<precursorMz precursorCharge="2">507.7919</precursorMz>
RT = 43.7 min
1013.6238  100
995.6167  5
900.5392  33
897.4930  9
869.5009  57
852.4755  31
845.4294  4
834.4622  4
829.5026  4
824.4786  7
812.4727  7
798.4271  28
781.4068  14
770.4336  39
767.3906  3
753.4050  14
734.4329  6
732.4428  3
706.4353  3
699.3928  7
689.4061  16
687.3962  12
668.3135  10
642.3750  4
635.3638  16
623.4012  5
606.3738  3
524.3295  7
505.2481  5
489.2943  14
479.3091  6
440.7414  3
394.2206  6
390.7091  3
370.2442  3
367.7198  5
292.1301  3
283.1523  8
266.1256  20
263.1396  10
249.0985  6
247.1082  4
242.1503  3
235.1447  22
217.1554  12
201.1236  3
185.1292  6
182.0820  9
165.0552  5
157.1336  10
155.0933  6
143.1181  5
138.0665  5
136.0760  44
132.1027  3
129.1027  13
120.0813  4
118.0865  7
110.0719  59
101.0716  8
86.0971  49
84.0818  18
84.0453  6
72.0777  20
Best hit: HQKIQYVV
Confidence: confident
Modifications: none
Precursor mass error: +3.4 ppm
Explained intensity: 49%
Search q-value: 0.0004
Neutral mass: 1013.569 Da
Fragment matches:
1013.6238  100 <unknown>
995.6167  5 <unknown>
900.5392  33 <unknown>
897.4930  9 <b7+>
869.5009  57 <a7+>
852.4755  31 <unknown>
845.4294  4 <unknown>
834.4622  4 <unknown>
829.5026  4 <unknown>
824.4786  7 <unknown>
812.4727  7 <unknown>
798.4271  28 <b6+>
781.4068  14 <b6-NH3+>
770.4336  39 <a6+>
767.3906  3 <unknown>
753.4050  14 <unknown>
734.4329  6 <unknown>
732.4428  3 <unknown>
706.4353  3 <unknown>
699.3928  7 <unknown>
689.4061  16 <unknown>
687.3962  12 <unknown>
668.3135  10 <unknown>
642.3750  4 <unknown>
635.3638  16 <b5+>
623.4012  5 <unknown>
606.3738  3 <unknown>
524.3295  7 <unknown>
505.2481  5 <unknown>
489.2943  14 <b4-H2O+>
479.3091  6 <unknown>
440.7414  3 <b7-NH3++>
394.2206  6 <b3+>
390.7091  3 <b6-H2O++>
370.2442  3 <int. QKI>
367.7198  5 <unknown>
292.1301  3 <unknown>
283.1523  8 <unknown>
266.1256  20 <b2+>
263.1396  10 <unknown>
249.0985  6 <b2-NH3+>
247.1082  4 <unknown>
242.1503  3 <unknown>
235.1447  22 <unknown>
217.1554  12 <y2+>
201.1236  3 <unknown>
185.1292  6 <unknown>
182.0820  9 <unknown>
165.0552  5 <unknown>
157.1336  10 <unknown>
155.0933  6 <unknown>
143.1181  5 <unknown>
138.0665  5 <unknown>
136.0760  44 <immonium Y>
132.1027  3 <unknown>
129.1027  13 <unknown>
120.0813  4 <unknown>
118.0865  7 <y1+>
110.0719  59 <immonium H>
101.0716  8 <immonium Q>
86.0971  49 <immonium L/I>
84.0818  18 <immonium K-NH3>
84.0453  6 <immonium Q-NH3>
72.0777  20 <unknown>

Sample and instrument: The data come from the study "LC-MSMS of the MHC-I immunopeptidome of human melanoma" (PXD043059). Biological source: Homo sapiens. The sample: extract: MHC class I immunoprecipitated peptides. Prep note: protease digestion skipped. The experiment used orbitrap as its mass spectrometer.